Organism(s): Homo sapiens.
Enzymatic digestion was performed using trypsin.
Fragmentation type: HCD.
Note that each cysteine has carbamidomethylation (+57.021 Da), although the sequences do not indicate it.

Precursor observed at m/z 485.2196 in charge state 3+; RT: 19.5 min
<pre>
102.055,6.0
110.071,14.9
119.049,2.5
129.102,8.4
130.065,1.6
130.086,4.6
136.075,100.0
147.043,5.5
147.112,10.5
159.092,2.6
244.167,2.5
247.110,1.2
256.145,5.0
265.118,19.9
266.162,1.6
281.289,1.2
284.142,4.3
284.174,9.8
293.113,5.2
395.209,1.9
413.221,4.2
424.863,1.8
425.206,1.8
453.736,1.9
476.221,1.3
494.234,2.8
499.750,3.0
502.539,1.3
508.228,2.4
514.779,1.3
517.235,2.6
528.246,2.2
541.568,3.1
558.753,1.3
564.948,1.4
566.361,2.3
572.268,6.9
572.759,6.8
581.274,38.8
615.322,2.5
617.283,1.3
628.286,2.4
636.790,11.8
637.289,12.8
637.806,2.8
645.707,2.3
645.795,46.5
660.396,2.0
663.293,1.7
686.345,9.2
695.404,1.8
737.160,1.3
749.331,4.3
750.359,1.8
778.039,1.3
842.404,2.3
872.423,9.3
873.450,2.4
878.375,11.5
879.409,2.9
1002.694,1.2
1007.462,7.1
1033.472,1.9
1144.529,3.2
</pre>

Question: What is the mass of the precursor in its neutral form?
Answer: With 1.00728 as the proton mass, (m/z − 1.00728) × 3 = 1452.637 Da.

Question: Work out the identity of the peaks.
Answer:
147.112  y1
284.174  y2
413.221  y3
528.246  y4
499.750  y7++
581.274  y8++
645.795  y9++
293.113  b2
129.102  y1-H2O
130.086  y1-NH3
266.162  y2-H2O
395.209  y3-H2O
1144.529  y8-NH3
572.268  y8-H2O++
572.759  y8-NH3++
636.790  y9-H2O++
637.289  y9-NH3++
265.118  a2
102.055  immonium E
110.071  immonium H
136.075  immonium Y
159.092  immonium W

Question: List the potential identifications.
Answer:
1. YEYRWQDEHK | high